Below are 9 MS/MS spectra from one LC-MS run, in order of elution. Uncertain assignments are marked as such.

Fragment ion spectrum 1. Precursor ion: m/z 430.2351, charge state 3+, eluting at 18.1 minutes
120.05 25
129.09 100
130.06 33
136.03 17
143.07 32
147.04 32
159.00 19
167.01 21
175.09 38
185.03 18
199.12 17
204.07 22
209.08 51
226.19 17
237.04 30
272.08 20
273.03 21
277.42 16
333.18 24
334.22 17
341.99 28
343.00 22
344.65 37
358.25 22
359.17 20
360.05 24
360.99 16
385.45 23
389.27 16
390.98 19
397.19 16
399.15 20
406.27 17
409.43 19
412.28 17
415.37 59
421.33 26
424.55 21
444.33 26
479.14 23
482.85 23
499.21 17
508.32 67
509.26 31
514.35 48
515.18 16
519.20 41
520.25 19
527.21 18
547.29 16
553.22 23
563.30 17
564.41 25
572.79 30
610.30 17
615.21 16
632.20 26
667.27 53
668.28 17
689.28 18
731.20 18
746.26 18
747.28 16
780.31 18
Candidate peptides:
1. HVSGGALGGH(cam)AIR - fair, 75%
2. other - speculative, 25%
Peak annotations: 175.09 is y1, 209.08 is a2, 237.04 is b2, 359.17 is y3, 527.21 is y11^2, 553.22 is y4, 610.30 is y5, 667.27 is y6, 668.28 is y6 iso1, 780.31 is y7

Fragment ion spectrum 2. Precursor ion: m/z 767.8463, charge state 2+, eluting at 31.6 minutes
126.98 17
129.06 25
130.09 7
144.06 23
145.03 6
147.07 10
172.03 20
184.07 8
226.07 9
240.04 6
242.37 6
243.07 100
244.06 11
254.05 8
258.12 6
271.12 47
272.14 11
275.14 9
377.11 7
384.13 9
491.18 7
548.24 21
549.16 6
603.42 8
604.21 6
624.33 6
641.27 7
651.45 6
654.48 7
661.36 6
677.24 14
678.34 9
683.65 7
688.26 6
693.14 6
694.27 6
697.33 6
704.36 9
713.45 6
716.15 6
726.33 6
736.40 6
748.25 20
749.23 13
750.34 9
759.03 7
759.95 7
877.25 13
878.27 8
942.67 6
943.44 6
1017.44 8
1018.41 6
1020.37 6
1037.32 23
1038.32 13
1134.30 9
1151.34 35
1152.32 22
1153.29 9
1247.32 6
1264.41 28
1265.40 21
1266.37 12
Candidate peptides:
1. (cam)-NVLNC(cam)EAEGNTEK - good, 85%
2. other - speculative, 15%
PTMs: carbamidomethylation on the N-terminus and carbamidomethylation on C5; Theoretical neutral mass: 1533.6729 Da; Mass error: +3.3 ppm; Intensity explained: 64%; Protein: GB1/RHD3-type G domain-containing protein (A0A913XZX5); Position in protein: 218-230; Order not fixed by the main ion series: T11-E12
Peak annotations: 129.06 is y1-H2O, 144.06 is a1, 147.07 is y1, 172.03 is b1, 243.07 is a2, 254.05 is b2-NH3, 258.12 is y2-H2O, 271.12 is b2, 377.11 is y3, 384.13 is b3, 491.18 is y4, 548.24 is y5, 549.16 is y5 iso1, 641.27 is b5-NH3, 677.24 is y6, 748.25 is y7, 877.25 is y8, 878.27 is y8 iso1, 1020.37 is y9-NH3, 1037.32 is y9, 1038.32 is y9 iso1, 1134.30 is y10-NH3, 1151.34 is y10, 1152.32 is y10 iso1, 1264.41 is y11, 1265.40 is y11 iso1

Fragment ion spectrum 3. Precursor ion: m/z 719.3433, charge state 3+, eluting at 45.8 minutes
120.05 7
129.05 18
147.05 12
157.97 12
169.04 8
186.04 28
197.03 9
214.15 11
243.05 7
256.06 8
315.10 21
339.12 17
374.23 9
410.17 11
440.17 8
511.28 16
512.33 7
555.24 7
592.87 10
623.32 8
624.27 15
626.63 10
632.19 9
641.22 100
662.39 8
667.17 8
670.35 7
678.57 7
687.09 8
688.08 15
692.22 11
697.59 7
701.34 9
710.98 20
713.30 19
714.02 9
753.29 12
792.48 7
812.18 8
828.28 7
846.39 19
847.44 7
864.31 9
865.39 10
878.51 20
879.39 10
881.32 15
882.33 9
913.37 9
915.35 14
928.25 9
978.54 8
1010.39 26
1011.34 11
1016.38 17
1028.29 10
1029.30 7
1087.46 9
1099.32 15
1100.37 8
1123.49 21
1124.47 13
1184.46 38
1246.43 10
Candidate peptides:
1. QLNALNQQFADTEQDH(cam)AR - speculative, 35%
2. other - fair, 65%
Peak annotations: 120.05 is immonium F, 214.15 is a2 or b4^2, 339.12 is b3-NH3, 410.17 is b4-NH3, 440.17 is y3, 555.24 is y4, 624.27 is y10^2, 688.08 is y11^2, 792.48 is b14-H2O^2, 812.18 is y6, 865.39 is y14^2, 913.37 is y7, 1010.39 is y8-H2O, 1011.34 is y8-H2O iso1, 1028.29 is y8, 1029.30 is y8 iso1, 1099.32 is y9, 1100.37 is y9 iso1, 1246.43 is y10

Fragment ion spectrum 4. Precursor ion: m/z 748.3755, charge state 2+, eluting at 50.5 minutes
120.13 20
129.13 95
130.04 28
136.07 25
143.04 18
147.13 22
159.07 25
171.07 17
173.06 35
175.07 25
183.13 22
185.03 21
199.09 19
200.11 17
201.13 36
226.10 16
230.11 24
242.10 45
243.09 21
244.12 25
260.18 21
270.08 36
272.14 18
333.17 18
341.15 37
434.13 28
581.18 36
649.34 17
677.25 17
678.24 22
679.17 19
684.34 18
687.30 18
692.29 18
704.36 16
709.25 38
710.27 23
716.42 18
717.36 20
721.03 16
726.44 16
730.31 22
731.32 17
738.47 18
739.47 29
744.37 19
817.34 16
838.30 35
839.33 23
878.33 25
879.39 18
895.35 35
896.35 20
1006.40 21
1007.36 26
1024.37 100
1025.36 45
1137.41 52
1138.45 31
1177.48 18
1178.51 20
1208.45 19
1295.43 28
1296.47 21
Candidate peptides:
1. VTSALEE(cam)QFTTGR - tentative, 55%
2. VTSALE(cam)EQFTTGR - speculative, 20%
3. other - speculative, 25%
Peak annotations for the leading candidate: 120.13 is immonium F, 173.06 is a2, 175.07 is y1, 201.13 is b2, 260.18 is a3, 270.08 is b3-H2O, 333.17 is y3, 341.15 is b4-H2O, 434.13 is y4, 581.18 is y5, 692.29 is y6-NH3, 709.25 is y6, 710.27 is y6 iso1, 739.47 is prec-H2O^2, 878.33 is y7-NH3, 879.39 is y7-NH3 iso1, 895.35 is y7, 896.35 is y7 iso1, 1006.40 is y8-H2O, 1007.36 is y8-NH3, 1024.37 is y8, 1025.36 is y8 iso1, 1137.41 is y9, 1138.45 is y9 iso1, 1208.45 is y10, 1295.43 is y11, 1296.47 is y11 iso1

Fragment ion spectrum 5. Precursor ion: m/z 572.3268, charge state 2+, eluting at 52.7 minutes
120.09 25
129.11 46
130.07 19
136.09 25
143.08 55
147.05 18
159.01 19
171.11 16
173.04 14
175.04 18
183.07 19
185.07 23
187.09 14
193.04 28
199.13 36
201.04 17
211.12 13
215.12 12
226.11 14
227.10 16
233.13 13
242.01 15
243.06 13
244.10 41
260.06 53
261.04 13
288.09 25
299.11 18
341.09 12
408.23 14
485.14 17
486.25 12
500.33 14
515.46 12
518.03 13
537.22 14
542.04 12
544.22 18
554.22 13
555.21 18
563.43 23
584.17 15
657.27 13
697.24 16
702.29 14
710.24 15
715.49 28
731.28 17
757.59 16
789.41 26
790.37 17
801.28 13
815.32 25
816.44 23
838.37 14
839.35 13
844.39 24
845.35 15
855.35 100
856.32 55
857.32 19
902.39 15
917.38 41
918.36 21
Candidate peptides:
1. (cam)-SPISIM(ox)VVPK - tentative, 40%
2. other - tentative, 60%
Peak annotations: 129.11 is y1-H2O, 147.05 is y1, 226.11 is y2-H2O, 227.10 is y2-NH3, 242.01 is b2, 244.10 is y2, 500.33 is y9^2, 537.22 is b5-H2O, 555.21 is b5, 563.43 is prec-H2O^2, 702.29 is y6 or b6, 789.41 is y7, 801.28 is b7, 902.39 is y8

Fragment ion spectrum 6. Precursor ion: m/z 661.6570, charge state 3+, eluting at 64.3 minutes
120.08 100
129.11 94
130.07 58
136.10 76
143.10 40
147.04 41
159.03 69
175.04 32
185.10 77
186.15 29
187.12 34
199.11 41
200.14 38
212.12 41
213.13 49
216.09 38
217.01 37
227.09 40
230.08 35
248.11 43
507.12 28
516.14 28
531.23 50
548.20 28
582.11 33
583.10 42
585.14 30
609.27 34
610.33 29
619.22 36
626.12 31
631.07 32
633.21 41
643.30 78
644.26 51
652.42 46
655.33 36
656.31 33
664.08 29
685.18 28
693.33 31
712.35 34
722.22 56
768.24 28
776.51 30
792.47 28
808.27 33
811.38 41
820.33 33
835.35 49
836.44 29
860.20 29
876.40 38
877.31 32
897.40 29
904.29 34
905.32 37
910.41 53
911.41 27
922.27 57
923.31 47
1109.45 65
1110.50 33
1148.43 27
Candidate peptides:
1. YTFAHTSNPELLE(cam)EFK - speculative, 35%
2. YTFAHTSNPELLEE(cam)FK - speculative, 35%
3. other - speculative, 30%
Peak annotations for the leading candidate: 120.08 is immonium F, 136.10 is immonium Y, 147.04 is y1, 531.23 is y8^2, 609.27 is y4, 722.22 is y5, 808.27 is b7, 835.35 is y6, 836.44 is y6 iso1, 860.20 is y14^2, 910.41 is y15^2, 922.27 is b8, 1148.43 is b10

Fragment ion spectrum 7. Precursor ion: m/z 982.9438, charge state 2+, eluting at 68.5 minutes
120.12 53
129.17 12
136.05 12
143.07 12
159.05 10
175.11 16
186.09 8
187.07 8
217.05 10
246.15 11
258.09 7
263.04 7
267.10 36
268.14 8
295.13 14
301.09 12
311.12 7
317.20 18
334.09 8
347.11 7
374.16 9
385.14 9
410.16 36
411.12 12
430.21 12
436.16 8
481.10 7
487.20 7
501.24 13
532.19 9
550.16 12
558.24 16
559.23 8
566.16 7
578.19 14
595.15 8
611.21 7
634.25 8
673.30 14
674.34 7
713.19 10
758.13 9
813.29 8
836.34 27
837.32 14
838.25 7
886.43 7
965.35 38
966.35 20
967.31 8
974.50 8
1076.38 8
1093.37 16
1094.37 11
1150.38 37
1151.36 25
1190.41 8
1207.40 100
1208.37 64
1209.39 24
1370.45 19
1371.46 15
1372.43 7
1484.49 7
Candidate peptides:
1. FFDANYGGQEYD(cam)ALAAR - fair, 70%
2. other - speculative, 30%
Peak annotations: 136.05 is immonium Y, 175.11 is y1, 246.15 is y2, 267.10 is a2, 295.13 is b2, 317.20 is y3, 410.16 is b3, 411.12 is b3 iso1, 430.21 is y4, 481.10 is b4, 501.24 is y5, 578.19 is b5-NH3, 595.15 is b5, 673.30 is y6, 674.34 is y6 iso1, 758.13 is b6, 836.34 is y7, 837.32 is y7 iso1, 965.35 is y8, 966.35 is y8 iso1, 1076.38 is y9-NH3, 1093.37 is y9, 1094.37 is y9 iso1, 1150.38 is y10, 1151.36 is y10 iso1, 1190.41 is y11-NH3, 1207.40 is y11, 1208.37 is y11 iso1, 1370.45 is y12, 1371.46 is y12 iso1, 1484.49 is y13

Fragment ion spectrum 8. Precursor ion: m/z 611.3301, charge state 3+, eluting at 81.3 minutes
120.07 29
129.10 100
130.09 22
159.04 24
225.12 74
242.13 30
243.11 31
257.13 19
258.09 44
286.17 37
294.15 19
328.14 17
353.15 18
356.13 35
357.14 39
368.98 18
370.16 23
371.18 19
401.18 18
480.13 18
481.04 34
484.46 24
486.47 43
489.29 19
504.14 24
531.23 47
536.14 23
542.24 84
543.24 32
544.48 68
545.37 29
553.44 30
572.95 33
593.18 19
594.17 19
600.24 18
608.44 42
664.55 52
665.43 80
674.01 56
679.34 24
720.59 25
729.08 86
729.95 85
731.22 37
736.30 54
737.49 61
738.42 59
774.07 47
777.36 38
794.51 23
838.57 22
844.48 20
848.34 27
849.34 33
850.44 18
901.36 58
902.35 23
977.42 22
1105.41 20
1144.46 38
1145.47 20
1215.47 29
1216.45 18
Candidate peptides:
1. VE(cam)AFIAGWGLDEALKR - speculative, 35%
2. (cam)-VEAFIAGWGLDEALKR - speculative, 35%
3. other - speculative, 30%
Peak annotations for the leading candidate: 120.07 is immonium F, 159.04 is immonium W, 258.09 is a2, 286.17 is b2, 357.14 is b3, 504.14 is b4, 542.24 is b10-H2O^2, 544.48 is y9^2, 572.95 is y10^2, 608.44 is y11^2, 664.55 is y12^2 or b12-H2O^2, 731.22 is y6, 774.07 is y14^2, 844.48 is y7, 901.36 is y8, 902.35 is y8 iso1, 1144.46 is y10, 1145.47 is y10 iso1, 1215.47 is y11

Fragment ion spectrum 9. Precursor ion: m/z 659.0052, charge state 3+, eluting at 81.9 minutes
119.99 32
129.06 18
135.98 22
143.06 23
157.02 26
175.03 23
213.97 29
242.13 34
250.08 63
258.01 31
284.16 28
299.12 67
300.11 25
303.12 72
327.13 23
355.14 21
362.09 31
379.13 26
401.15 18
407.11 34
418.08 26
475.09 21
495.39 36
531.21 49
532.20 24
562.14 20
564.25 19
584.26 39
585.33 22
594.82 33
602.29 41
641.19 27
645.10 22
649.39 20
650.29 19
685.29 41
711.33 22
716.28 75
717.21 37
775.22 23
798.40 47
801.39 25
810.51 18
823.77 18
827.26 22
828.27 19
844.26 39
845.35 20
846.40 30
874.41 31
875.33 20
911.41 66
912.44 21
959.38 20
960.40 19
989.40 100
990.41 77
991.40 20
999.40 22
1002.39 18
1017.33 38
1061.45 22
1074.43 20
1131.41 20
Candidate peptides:
1. IGIAPFSDDTLQNAIDQR as its M+1 isotope - firm, 99%
PTMs: none; Theoretical neutral mass: 1972.9854 Da; Intensity explained: 36%; Protein: Uncharacterized protein (A0A913YIJ0); Position in protein: 265-282; Order not fixed by the main ion series: I1-I3, P5-S7, D9-T10
Peak annotations: 119.99 is immonium F, 143.06 is a2, 157.02 is y1-H2O, 175.03 is y1, 284.16 is b3, 303.12 is y2, 327.13 is a4, 355.14 is b4, 401.15 is y3-NH3 or b8^2, 418.08 is y3, 531.21 is y4, 602.29 is y5, 645.10 is y11^2, 716.28 is y6, 717.21 is y6 iso1, 801.39 is b8, 810.51 is y14^2, 827.26 is y7-NH3 or b16-H2O^2, 844.26 is y7, 845.35 is y7 iso1, 846.40 is y15^2, 999.40 is b10-H2O, 1017.33 is b10

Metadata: Material from Exaiptasia diaphana was analysed. Sample details: material: host tissue fraction (symbionts removed). Enzymatic digestion was performed using trypsin. Measured on Orbitrap Fusion Lumos (HCD). Low-resolution MS/MS; allow 0.5 m/z on fragment masses.